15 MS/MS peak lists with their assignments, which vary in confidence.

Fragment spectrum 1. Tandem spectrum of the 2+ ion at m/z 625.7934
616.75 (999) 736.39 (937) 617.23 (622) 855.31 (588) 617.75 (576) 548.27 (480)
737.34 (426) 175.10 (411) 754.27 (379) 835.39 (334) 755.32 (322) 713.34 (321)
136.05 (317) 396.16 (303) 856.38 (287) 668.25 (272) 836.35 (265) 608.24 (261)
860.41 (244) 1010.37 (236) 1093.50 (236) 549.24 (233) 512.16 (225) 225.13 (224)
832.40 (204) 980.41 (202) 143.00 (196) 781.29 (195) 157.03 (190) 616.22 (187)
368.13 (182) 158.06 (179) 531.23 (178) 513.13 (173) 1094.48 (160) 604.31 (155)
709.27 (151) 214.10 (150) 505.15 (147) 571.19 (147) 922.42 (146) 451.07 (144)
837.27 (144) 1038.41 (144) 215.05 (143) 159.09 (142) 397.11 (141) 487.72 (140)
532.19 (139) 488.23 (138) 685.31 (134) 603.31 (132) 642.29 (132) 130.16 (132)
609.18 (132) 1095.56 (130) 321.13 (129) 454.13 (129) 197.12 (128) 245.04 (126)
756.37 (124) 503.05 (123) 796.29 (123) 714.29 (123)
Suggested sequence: [Gln->pyro-Glu]-QFHTEISSYR
Conf.: 0.90
Elemental formula: C56H79N15O18 | Theoretical neutral mass: 1249.5728 Da | Species: Trichodesmium erythraeum
Annotated peaks:
precursor-H2O^2: 616.75
y7: 855.31
y1: 175.10
y6: 754.27
imm Y: 136.05
b3: 396.16
y7+i: 856.38
y5-NH3 or b5-H2O: 608.24
y4: 512.16
y1-H2O: 157.03
a3: 368.13
y2-NH3: 321.13

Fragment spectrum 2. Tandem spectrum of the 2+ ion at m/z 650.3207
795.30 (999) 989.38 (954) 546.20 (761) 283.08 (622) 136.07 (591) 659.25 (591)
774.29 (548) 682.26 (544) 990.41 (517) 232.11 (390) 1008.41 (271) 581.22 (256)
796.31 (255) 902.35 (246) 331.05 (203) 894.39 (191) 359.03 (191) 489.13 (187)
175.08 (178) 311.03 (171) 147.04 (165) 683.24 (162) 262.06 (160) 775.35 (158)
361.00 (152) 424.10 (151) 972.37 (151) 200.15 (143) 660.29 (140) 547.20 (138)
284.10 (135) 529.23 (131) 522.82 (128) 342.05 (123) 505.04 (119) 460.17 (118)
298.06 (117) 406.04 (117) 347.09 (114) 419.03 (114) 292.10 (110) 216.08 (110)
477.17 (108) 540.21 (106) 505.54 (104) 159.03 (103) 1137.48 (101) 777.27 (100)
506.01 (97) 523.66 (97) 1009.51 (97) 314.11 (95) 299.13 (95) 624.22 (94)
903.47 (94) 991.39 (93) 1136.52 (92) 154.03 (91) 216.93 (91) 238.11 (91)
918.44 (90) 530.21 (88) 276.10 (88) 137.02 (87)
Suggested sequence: YFSQDIGINSR
Conf.: 0.99
Elemental formula: C57H86N16O19 | Theoretical neutral mass: 1298.6255 Da | Species: Trichodesmium erythraeum
Annotated peaks:
y9: 989.38
y5: 546.20
a2: 283.08
y6: 659.25
y7: 774.29
y9+i: 990.41
y8: 902.35
y3-NH3: 359.03
y4: 489.13
y1: 175.08
b2: 311.03
y2: 262.06
y7+i: 775.35
y9-NH3: 972.37
y6+i: 660.29
y5+i: 547.20
b5-NH3: 624.22
y8+i: 903.47
y10: 1136.52

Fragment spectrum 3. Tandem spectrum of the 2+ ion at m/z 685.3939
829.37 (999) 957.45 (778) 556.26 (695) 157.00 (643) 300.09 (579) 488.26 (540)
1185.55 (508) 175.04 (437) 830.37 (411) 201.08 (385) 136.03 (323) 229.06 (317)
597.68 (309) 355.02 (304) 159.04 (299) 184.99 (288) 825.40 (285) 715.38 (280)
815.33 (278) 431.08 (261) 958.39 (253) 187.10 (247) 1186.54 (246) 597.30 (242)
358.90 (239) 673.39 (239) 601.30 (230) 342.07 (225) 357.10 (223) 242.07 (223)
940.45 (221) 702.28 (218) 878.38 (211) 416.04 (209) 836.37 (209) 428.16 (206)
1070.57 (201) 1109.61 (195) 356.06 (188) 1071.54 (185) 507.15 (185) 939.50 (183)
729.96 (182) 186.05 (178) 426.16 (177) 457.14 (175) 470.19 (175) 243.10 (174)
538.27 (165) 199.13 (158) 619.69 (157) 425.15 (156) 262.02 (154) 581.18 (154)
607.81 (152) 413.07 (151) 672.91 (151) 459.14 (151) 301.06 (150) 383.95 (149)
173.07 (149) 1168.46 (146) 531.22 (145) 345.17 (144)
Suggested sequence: AIDLQNNLTVIR
Conf.: 0.99
Elemental formula: C59H104N18O19 | Theoretical neutral mass: 1368.7725 Da | Species: Trichodesmium erythraeum
Annotated peaks:
y7: 829.37
y8: 957.45
a2 or y1-H2O: 157.00
b3: 300.09
y4: 488.26
y10: 1185.55
y1: 175.04
y7+i: 830.37
b2: 184.99
y6: 715.38
y8+i: 958.39
y10+i: 1186.54
y5: 601.30
y8-NH3: 940.45
y9: 1070.57
y8-H2O: 939.50
y4-H2O or y8-H2O^2: 470.19
b4: 413.07

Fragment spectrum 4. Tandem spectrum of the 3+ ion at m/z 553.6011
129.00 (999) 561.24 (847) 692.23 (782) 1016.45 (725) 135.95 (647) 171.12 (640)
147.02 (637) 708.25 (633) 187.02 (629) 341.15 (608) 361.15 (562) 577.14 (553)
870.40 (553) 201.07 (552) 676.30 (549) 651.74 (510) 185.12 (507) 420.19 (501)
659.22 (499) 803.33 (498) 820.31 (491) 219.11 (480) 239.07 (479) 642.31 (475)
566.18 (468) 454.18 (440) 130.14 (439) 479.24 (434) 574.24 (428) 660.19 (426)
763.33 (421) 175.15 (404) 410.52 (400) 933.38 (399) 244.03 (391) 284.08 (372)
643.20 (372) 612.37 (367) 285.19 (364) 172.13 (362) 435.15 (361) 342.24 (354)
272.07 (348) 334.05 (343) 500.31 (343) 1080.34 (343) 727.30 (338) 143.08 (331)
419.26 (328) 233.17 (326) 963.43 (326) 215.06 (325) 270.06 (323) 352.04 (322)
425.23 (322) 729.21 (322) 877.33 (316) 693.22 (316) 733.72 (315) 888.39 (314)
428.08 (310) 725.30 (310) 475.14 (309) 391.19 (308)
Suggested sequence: GADPTHM[Oxidation]IQMAETLK
Conf.: 0.98
Elemental formula: C69H115N19O24S2 | Theoretical neutral mass: 1657.7804 Da | Species: Trichodesmium erythraeum
Annotated peaks:
b2: 129.00
y5: 561.24
y6: 692.23
y1: 147.02
y12^2: 708.25
b4: 341.15
y3: 361.15
b8^2: 420.19
y7: 820.31
y8: 933.38
b3: 244.03
y6+i: 693.22

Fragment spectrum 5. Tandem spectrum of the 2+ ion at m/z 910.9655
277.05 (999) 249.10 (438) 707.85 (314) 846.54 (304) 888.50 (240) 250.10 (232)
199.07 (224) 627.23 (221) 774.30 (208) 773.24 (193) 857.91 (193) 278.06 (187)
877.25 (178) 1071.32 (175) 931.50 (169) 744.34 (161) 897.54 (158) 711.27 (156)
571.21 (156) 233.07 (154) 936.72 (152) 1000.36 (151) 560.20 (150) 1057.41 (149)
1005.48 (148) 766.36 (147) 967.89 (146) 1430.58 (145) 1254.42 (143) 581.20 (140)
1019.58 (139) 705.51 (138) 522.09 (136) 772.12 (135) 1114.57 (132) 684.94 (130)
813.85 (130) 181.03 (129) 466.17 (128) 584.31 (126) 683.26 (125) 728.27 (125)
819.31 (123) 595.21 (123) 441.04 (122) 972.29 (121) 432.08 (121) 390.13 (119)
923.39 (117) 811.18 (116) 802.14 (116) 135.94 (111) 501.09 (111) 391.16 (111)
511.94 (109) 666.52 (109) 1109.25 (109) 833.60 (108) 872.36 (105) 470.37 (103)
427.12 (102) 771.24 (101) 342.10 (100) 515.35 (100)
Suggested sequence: IYLINM[Oxidation]GNITTNYFK
Conf.: 0.90
Elemental formula: C84H129N19O24S | Theoretical neutral mass: 1819.9179 Da | Species: Trichodesmium erythraeum
Annotated peaks:
b2: 277.05
a2: 249.10
y6: 773.24
y4: 571.21
y8: 1000.36
y9: 1057.41
b3: 390.13
imm Y: 135.94

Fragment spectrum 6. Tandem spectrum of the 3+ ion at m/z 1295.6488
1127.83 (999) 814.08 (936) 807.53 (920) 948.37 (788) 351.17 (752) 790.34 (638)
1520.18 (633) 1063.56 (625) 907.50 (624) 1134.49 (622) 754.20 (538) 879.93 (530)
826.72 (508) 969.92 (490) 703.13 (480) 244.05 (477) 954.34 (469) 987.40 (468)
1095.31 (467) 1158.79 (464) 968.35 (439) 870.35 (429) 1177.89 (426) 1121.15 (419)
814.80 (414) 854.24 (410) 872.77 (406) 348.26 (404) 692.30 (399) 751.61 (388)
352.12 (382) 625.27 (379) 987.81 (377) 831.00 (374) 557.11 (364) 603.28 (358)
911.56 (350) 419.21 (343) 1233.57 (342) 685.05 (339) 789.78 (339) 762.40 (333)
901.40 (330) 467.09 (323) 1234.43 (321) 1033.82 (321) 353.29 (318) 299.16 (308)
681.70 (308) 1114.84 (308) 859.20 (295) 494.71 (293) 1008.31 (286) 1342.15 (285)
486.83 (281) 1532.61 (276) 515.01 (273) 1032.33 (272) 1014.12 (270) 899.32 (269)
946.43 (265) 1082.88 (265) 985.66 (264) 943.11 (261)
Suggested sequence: VTSWGTASYQTGDKNFLIGTGPAAVEVFPLSSDGLGNK
Conf.: 0.90
Elemental formula: C174H266N44O57 | Theoretical neutral mass: 3883.9268 Da | Species: Trichodesmium erythraeum
Annotated peaks:
b8: 790.34
y11: 1134.49
b7: 703.13
y10: 987.40
y6: 603.28
y12: 1233.57
y12+i: 1234.43
y10^2: 494.71
y15: 1532.61
b19^2: 1014.12
b18^2: 985.66

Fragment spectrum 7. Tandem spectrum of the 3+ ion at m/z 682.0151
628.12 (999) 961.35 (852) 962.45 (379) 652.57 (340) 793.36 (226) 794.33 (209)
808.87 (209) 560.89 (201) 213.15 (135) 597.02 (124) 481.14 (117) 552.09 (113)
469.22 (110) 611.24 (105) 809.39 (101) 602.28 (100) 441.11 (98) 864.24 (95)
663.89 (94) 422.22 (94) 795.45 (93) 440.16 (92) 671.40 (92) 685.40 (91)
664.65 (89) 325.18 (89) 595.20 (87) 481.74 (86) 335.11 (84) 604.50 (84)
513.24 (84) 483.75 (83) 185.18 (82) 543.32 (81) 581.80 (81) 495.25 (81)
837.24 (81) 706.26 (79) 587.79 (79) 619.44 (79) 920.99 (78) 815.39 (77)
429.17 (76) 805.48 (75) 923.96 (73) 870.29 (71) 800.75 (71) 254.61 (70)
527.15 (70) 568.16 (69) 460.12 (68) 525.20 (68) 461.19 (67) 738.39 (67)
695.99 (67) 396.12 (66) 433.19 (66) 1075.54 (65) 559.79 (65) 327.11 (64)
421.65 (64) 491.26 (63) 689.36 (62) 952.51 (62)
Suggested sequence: LVGGSVNQSQLPASSQGSAEK
Conf.: 0.99
Elemental formula: C84H142N26O33 | Theoretical neutral mass: 2043.0233 Da | Species: Trichodesmium erythraeum
Annotated peaks:
y10: 961.35
y10+i: 962.45
y8: 793.36
b2: 213.15
y10^2: 481.14
y12^2 or y6-NH3: 602.28
y9: 864.24
b6: 513.24
a2: 185.18
b12-H2O^2: 581.80
b6-H2O: 495.25
y7: 706.26
y6: 619.44
b8-NH3: 738.39
b5-H2O: 396.12
b4: 327.11
y5: 491.26
b10-H2O: 952.51

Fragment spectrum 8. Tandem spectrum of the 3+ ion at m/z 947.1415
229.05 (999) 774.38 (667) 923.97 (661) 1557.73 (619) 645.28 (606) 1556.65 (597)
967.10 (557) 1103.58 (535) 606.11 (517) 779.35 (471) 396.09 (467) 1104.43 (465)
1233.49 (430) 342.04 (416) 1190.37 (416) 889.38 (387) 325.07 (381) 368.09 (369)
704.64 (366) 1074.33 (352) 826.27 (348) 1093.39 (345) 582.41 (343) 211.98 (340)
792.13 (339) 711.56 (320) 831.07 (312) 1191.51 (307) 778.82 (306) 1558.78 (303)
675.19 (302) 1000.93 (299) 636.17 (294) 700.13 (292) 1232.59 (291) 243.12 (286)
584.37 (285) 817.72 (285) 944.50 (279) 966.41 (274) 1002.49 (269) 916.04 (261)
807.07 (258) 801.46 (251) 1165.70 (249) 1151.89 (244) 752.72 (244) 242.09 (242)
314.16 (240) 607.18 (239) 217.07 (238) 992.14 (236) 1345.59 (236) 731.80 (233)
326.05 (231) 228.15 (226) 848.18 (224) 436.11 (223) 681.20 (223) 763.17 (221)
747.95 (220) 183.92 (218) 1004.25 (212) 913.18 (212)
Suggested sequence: NNIQINQDVDEPNLETLDETQLKR
Conf.: 0.90
Elemental formula: C118H195N35O46 | Theoretical neutral mass: 2838.3995 Da | Species: Trichodesmium erythraeum
Annotated peaks:
b2: 229.05
y6: 774.38
y13+i: 1557.73
y5: 645.28
y13: 1556.65
b17-H2O^2: 967.10
y9: 1103.58
y13^2: 779.35
y9+i: 1104.43
b3: 342.04
y7: 889.38
b3-NH3: 325.07
b2-NH3: 211.98
y10: 1232.59
y8: 1002.49
y11: 1345.59
b13^2: 747.95

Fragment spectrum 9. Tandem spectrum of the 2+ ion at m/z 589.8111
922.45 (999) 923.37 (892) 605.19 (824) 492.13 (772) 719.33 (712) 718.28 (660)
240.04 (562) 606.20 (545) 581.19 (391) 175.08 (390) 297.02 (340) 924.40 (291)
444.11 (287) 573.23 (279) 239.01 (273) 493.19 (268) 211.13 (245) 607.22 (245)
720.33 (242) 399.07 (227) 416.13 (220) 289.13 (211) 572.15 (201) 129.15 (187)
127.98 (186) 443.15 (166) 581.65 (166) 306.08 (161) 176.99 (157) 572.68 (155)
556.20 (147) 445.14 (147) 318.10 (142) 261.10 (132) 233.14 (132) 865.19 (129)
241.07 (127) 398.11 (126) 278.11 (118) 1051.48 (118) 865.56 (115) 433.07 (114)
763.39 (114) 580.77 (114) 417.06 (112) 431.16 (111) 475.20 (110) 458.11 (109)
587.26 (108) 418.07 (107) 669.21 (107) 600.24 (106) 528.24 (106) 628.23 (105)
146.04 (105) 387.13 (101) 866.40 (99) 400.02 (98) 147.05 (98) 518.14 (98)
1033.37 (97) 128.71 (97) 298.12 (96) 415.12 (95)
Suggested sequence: QQGFLLWMR
Conf.: 0.99
Elemental formula: C55H83N15O12S | Theoretical neutral mass: 1177.6066 Da | Species: Trichodesmium erythraeum
Annotated peaks:
y7: 922.45
y4: 605.19
y3: 492.13
y5: 718.28
b2-NH3: 240.04
precursor-H2O^2: 581.19
y1: 175.08
b3-NH3: 297.02
b4-NH3: 444.11
b2-H2O: 239.01
y3+i: 493.19
b4-H2O: 443.15
y2: 306.08
b5-H2O: 556.20
b6-H2O: 669.21

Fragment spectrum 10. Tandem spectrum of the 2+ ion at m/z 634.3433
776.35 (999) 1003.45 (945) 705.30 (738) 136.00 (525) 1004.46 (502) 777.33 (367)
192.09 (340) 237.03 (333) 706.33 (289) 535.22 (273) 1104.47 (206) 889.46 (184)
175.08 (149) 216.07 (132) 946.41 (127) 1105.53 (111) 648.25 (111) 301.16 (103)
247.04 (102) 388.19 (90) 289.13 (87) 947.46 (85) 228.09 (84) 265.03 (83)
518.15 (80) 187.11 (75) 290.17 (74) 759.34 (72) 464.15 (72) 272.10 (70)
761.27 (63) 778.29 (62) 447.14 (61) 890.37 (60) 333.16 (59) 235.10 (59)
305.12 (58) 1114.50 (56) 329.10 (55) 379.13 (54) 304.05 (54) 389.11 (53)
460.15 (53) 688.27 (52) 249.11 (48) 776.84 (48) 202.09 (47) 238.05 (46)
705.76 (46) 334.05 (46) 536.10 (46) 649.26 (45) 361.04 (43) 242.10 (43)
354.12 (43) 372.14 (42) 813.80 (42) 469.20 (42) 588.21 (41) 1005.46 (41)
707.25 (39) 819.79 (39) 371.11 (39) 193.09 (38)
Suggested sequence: YTGGLAGLFVNR
Conf.: 0.99
Elemental formula: C58H90N16O16 | Theoretical neutral mass: 1266.6721 Da | Species: Trichodesmium erythraeum
Annotated peaks:
y7: 776.35
y10: 1003.45
y6: 705.30
y10+i: 1004.46
a2: 237.03
y4: 535.22
y11: 1104.47
y8: 889.46
y1: 175.08
y9: 946.41
y11+i: 1105.53
y5: 648.25
b2-H2O: 247.04
y3: 388.19
y2: 289.13
y9+i: 947.46
b2: 265.03
y4-NH3: 518.15
y7-NH3: 759.34
a5: 464.15
y2-NH3: 272.10
y8+i: 890.37
b4: 379.13
b3-H2O: 304.05
y6-NH3: 688.27
y4+i: 536.10
y5+i: 649.26
b4-H2O: 361.04
y3-NH3: 371.11

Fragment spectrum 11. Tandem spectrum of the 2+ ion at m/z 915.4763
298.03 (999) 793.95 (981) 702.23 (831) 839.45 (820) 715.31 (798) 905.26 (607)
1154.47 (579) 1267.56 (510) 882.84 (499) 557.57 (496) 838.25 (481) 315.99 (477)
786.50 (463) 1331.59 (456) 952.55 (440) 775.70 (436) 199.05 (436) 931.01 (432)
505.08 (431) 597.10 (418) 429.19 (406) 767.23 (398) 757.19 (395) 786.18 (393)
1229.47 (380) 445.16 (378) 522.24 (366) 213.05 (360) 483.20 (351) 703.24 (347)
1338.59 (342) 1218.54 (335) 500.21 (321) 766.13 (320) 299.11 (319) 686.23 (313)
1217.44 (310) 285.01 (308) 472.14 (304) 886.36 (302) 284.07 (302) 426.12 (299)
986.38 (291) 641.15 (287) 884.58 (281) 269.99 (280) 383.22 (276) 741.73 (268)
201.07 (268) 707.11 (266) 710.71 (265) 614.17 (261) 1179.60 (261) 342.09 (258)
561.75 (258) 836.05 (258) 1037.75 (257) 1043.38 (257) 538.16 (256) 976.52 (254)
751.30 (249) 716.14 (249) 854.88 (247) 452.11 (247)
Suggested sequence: DTVLALGGSLHPM[Oxidation]EVFK
Conf.: 0.90
Elemental formula: C82H132N20O25S | Theoretical neutral mass: 1828.9393 Da | Species: Trichodesmium erythraeum
Annotated peaks:
b3: 315.99
b2-H2O: 199.05
b4: 429.19
y4: 522.24
b5: 500.21
y6: 766.13
y11: 1217.44

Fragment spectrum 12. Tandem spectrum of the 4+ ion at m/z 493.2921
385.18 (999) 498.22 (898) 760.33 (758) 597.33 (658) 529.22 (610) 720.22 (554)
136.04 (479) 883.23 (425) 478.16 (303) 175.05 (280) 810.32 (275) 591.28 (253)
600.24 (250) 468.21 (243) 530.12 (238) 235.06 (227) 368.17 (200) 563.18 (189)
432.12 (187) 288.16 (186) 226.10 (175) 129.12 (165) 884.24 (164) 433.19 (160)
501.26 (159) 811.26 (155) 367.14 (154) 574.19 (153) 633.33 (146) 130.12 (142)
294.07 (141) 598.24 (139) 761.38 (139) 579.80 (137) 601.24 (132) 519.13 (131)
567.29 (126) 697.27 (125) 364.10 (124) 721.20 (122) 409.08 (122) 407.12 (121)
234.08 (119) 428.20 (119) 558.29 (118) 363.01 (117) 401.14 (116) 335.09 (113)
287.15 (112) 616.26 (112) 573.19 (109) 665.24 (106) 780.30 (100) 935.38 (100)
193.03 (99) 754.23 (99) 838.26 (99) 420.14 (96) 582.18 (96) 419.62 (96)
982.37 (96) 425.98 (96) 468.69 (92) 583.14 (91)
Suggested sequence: KLWGDPLPKPPVLPPTSK
Conf.: 0.99
Elemental formula: C95H152N22O23 | Theoretical neutral mass: 1969.1401 Da | Species: Trichodesmium erythraeum
Annotated peaks:
y5: 529.22
b7: 810.32
b5: 600.24
y9^2 or b4-NH3: 468.21
y5+i: 530.12
y4: 432.12
b7+i: 811.26
b5+i: 601.24
b6: 697.27
y2: 234.08
b3: 428.20
y3: 335.09
y9: 935.38
y8: 838.26
b5-H2O: 582.18

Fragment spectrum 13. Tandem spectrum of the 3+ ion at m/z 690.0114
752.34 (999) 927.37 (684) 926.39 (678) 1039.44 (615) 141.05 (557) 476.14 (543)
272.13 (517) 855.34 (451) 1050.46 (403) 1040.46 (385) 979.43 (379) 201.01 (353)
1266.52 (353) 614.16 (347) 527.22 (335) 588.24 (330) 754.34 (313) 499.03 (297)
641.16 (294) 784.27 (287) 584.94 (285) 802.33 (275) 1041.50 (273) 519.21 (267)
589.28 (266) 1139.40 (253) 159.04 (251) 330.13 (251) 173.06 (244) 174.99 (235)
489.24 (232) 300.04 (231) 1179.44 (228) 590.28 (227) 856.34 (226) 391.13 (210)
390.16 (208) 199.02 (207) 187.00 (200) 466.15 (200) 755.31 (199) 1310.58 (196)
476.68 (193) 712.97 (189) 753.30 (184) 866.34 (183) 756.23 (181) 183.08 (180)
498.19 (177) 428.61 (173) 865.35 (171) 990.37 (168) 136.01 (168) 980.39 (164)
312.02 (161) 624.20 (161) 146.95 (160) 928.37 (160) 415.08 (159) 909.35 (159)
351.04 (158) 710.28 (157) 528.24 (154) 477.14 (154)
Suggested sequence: LWDTENGNVLATLNHQSR
Conf.: 0.99
Elemental formula: C88H138N28O30 | Theoretical neutral mass: 2067.0134 Da | Species: Trichodesmium erythraeum
Annotated peaks:
y8: 926.39
y9: 1039.44
a2: 272.13
y7: 855.34
y9+i: 1040.46
y4: 527.22
y6: 754.34
y5: 641.16
imm W: 159.04
y1: 174.99
b2: 300.04
y7+i: 856.34
y3: 390.16
y6+i: 755.31
b4-H2O: 498.19
y5-NH3: 624.20
b3: 415.08
y8-NH3: 909.35
y4+i: 528.24

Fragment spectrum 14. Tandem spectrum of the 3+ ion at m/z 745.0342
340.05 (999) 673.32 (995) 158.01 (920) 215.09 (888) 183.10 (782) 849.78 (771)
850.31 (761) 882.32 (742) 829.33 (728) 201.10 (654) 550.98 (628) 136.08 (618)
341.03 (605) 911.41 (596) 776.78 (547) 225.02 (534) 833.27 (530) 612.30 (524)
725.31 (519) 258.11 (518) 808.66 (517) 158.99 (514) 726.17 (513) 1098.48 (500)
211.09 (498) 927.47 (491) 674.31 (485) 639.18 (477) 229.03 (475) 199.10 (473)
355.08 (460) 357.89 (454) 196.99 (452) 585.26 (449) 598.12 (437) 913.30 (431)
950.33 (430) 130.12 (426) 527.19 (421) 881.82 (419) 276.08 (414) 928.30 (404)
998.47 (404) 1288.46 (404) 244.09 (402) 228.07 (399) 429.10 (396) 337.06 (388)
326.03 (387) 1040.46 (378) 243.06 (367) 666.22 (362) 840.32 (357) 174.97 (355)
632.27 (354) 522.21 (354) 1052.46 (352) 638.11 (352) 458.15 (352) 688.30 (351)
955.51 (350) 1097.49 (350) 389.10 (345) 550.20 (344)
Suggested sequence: EIDLPLWEGM[Oxidation]MREEVIEK
Conf.: 0.55
Close rivals: EIDLPLWEGMM[Oxidation]REEVIEK (0.45)
Species: Trichodesmium erythraeum
Annotated peaks under the best match:
a2: 215.09
y14^2: 882.32
y12^2: 776.78
y13^2: 833.27
b9^2: 527.19
y2: 276.08
b2: 243.06
b11^2: 666.22
y17^2: 1052.46
y3: 389.10

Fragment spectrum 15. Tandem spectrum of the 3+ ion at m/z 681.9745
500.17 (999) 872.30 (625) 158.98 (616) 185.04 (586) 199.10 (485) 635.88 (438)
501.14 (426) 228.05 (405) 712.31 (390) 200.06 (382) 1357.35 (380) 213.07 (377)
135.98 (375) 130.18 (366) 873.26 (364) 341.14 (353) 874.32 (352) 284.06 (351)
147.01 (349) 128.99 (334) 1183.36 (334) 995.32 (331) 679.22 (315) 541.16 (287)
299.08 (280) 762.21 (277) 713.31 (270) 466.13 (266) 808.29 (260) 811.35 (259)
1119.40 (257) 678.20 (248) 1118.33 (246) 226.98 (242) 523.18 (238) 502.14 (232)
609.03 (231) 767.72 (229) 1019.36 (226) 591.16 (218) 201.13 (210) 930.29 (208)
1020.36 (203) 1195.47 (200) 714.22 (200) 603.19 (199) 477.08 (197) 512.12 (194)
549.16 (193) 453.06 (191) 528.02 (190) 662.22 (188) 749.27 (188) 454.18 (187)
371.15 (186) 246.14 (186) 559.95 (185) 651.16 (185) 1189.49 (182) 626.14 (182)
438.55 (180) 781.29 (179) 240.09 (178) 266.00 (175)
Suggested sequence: DPASGLFSSYFGHEWSEK
Conf.: 0.99
Elemental formula: C94H126N22O30 | Theoretical neutral mass: 2042.9010 Da | Species: Trichodesmium erythraeum
Annotated peaks:
y7: 872.30
imm W: 158.98
a2: 185.04
b2: 213.07
imm Y: 135.98
y7+i: 873.26
b3: 284.06
y1: 147.01
y1-H2O: 128.99
y11^2: 679.22
b6: 541.16
y5: 678.20
b6-H2O: 523.18
y8: 1019.36
y4: 549.16
y11^3: 453.06
b4: 371.15
b3-H2O: 266.00

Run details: Derived from Trichodesmium erythraeum IMS101. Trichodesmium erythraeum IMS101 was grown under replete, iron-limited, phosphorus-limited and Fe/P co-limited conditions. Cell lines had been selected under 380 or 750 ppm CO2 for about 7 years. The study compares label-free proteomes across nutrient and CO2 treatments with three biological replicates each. Conditions of this sample: strain: IMS101. Proteolysis was carried out with trypsin. Instrument = Orbitrap Fusion. MS2 resolution: low (0.5 m/z tolerance).